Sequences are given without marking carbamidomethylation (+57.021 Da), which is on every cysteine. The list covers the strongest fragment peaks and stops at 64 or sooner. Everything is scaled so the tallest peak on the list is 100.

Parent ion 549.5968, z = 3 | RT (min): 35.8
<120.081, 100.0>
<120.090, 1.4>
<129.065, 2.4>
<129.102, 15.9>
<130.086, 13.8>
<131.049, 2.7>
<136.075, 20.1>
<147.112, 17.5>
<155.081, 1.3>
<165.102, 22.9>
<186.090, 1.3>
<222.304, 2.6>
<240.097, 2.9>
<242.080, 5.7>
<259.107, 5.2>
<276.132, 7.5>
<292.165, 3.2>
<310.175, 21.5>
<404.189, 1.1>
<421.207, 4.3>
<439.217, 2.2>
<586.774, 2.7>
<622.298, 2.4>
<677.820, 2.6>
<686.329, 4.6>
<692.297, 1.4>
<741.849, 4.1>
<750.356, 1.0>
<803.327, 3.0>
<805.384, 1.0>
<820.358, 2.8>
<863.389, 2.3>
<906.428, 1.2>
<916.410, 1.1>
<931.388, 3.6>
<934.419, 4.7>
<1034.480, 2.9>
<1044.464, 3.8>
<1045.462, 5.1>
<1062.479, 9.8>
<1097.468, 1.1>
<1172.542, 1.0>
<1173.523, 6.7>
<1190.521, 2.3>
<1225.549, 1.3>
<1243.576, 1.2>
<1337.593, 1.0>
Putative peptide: FQQAGYRDEIEYK
P(correct): 99%
Lower-ranked matches: none close
Molecular formula: C74H107N19O24
Explained intensity: 71%
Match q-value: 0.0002
From protein: Meiosis-expressed gene 1 protein (Meig1, Q61845)
Location: 27-39
Species: Mus musculus
Observed mass: 1645.769 Da
Residues whose order the peaks leave open: G5-I10
Peak labels: 120.081: immonium F, 129.065: internal AG, 129.102: y1-H2O, 130.086: y1-NH3, 136.075: immonium Y, 147.112: y1, 259.107: b2-NH3, 276.132: b2, 292.165: y2-H2O, 310.175: y2, 404.189: b3, 421.207: y3-H2O, 439.217: y3, 586.774: y9++, 622.298: y10++, 677.820: y11-NH3++, 686.329: y11++, 741.849: b12-H2O++, 750.356: y12++, 1172.542: y9, 1243.576: y10, 1337.593: b11

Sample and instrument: Species sampled: Mus musculus. Cleavage enzyme: trypsin. Recorded with HCD fragmentation (instrument: Q Exactive HF).